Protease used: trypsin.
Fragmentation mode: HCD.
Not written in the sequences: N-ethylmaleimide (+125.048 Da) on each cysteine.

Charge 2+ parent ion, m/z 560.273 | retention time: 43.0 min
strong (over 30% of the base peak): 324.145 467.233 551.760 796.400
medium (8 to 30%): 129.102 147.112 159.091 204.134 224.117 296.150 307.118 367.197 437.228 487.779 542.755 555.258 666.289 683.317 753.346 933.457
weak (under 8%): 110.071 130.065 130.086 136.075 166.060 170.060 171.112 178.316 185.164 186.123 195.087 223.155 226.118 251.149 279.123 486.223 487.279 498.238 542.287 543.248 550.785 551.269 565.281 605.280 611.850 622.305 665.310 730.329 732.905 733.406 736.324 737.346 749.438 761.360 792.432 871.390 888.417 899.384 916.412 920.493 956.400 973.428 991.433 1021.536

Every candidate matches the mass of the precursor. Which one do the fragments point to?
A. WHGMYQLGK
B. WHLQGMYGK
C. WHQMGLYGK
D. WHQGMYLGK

Candidate B, WHLQGMYGK. Matching b and y ions: 8 for A, 16 for B, 10 for C and 8 for D.

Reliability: almost certain
Fragment ions: 147.112 = y1; 204.134 = y2; 367.197 = y3; 498.238 = y4; 555.258 = y5; 683.317 = y6; 796.400 = y7; 933.457 = y8; 467.233 = y8^2+; 324.145 = b2; 437.228 = b3; 565.281 = b4; 622.305 = b5; 753.346 = b6; 916.412 = b7; 973.428 = b8; 129.102 = y1-18; 130.086 = y1-17; 186.123 = y2-18; 666.289 = y6-17; 605.280 = b5-17; 736.324 = b6-17; 899.384 = b7-17; 956.400 = b8-17; 296.150 = a2; 888.417 = a7; 551.269 = precursor-18^2+; 551.760 = precursor-17^2+; 223.155 = internal HL-28; 251.149 = internal HL; 110.071 = H immonium; 136.075 = Y immonium; 159.091 = W immonium